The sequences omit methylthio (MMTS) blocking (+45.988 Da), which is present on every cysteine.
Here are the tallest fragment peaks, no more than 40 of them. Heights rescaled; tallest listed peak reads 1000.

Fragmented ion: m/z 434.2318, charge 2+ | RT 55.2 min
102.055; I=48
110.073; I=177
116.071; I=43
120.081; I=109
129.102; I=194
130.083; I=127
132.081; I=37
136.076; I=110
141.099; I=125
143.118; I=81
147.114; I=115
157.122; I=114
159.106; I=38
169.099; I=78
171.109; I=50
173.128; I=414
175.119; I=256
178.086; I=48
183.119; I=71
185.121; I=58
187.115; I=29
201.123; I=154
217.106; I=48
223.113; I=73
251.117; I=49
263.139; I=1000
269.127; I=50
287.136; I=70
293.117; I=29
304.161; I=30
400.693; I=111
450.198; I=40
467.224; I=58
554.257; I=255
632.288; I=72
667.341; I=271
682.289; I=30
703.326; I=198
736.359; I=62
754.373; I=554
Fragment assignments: 175.119: y1, 304.161: y2, 467.224: y3, 554.257: y4, 667.341: y5, 754.373: y6, 201.123: b2, 287.136: y2-NH3, 450.198: y3-NH3, 736.359: y6-H2O, 173.128: a2, 102.055: imm(E), 136.076: imm(Y)
Putative peptide: ISLSYER
P(correct): 99%
Alternative assignments: none in contention
Modified residues: none; Molecular formula: C38H62N10O13; Theoretical neutral mass: 866.4498 Da; Share of listed intensity explained: 42%; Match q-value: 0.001; Observed mass: 866.449 Da; Residues the ladder does not order: none

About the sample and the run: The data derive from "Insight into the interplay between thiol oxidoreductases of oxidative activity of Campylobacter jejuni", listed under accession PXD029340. Species sampled: Campylobacter jejuni subsp. jejuni 81116. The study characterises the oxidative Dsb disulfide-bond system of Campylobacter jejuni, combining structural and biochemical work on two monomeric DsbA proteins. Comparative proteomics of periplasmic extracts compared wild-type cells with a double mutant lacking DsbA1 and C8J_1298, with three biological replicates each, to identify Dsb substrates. Conditions of this sample: strain: 81116; genome: CP000814; material: cells; extract: periplasmic proteins (osmotic shock, TCA precipitation); medium: BHI with 5% fetal bovine serum; time: 16-18 h; setting: microaerobic, 37 °C. Protease used: trypsin. Measurements were performed with Q Exactive as the instrument.